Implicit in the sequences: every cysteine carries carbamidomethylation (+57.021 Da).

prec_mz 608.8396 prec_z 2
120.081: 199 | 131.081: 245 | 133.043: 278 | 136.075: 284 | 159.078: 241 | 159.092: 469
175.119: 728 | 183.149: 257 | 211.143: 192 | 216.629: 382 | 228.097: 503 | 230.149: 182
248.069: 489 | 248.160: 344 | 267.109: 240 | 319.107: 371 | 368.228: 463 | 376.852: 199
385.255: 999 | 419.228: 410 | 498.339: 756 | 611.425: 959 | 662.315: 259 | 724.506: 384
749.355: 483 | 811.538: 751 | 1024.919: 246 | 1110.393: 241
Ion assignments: 131.081 a2; 133.043 C(cam) immonium; 159.078 b2; 175.119 y1; 183.149 int. LP-28; 211.143 int. LP; 228.097 b3-18; 248.069 int. SC; 368.228 y3-17; 385.255 y3; 498.339 y4; 611.425 y5; 724.506 y6; 811.538 y7
Suggested sequence: GTSCSLLLPLR (prob. 99%)
Modifications: only the fixed ones
Molecular formula: C52H93N15O16S
Error: +0.1 ppm
Backbone bonds with an ion: 7 of 10
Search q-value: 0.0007
Protein match: Uncharacterized protein (PROFUN_04904, A0A2P6NF72)
Observed mass: 1215.665 Da

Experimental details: The study's record names Lodderomyces parapsilosis and Planoprotostelium fungivorum. Sample details: material: amoeba trophozoite cytoplasmic granules; medium: 2 mM phosphate buffer with Candida parapsilosis as food; extract: 2% acetic acid extract of membrane pellet, 10 kDa concentrated. Proteins were subjected to digestion with trypsin. Note that the instrument was Q Exactive HF.